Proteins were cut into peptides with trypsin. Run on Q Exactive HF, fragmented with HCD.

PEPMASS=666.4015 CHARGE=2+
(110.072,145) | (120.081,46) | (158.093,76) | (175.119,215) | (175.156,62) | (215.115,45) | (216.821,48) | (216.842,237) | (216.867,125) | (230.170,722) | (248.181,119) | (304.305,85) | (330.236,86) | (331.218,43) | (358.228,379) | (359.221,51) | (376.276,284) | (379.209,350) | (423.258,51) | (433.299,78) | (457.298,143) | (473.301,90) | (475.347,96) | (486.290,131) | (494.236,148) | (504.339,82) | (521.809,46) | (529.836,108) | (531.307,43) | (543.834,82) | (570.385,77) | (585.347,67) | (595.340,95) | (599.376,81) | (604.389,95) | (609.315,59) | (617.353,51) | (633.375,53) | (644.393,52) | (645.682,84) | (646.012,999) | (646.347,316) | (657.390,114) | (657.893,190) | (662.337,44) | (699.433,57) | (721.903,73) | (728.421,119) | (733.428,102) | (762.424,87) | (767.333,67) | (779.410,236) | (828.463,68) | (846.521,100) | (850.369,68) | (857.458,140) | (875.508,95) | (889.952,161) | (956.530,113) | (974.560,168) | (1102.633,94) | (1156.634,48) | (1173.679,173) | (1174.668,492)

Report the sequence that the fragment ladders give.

With a charge of 2+, the precursor at m/z 666.4015 amounts to 1330.788 Da as a neutral molecule.

Starting from water plus a proton (19.018), the y series reads from the C-terminus:
y1 376.276: +357.258 = K(+229.16)
y2 433.299: +57.023 = G
y3 504.339: +71.040 = A
y4 633.375: +129.036 = E
y5 762.424: +129.049 = E
y6 875.508: +113.084 = L/I
y7 974.560: +99.052 = V
Between the last y ion and the whole peptide (MH+): 357.24 = Q with the terminal +229.16

b series, N-terminal residue first, counted from a proton (1.007):
b1 358.228: +357.221 = Q with the terminal +229.16
b2 457.298: +99.070 = V
b3 570.385: +113.087 = L/I
b4 699.433: +129.048 = E
b5 828.463: +129.030 = E
b ion 956.530: +128.067 = a gap, perhaps Q, or A + G
Spacing between the final b ion and MH+ minus water: 357.26 = K(+229.16)

The matching peptide is (tmt)-QVIEEAGK(tmt); 1330.786 Da is its calculated mass. The steps do not tell L from I, so the letters chosen there are not shown by the ladders.

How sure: 99%
Peak identities: whole tag = 230.170, a1 = 330.236, b1 = 358.228, y1 = 376.276, y2 = 433.299, b2 = 457.298, y3 = 504.339, b3 = 570.385, y4 = 633.375, precursor-H2O^2 = 657.390, precursor-NH3^2 = 657.893, b4 = 699.433, y5 = 762.424, b5 = 828.463, y6 = 875.508, b7 = 956.530, y7 = 974.560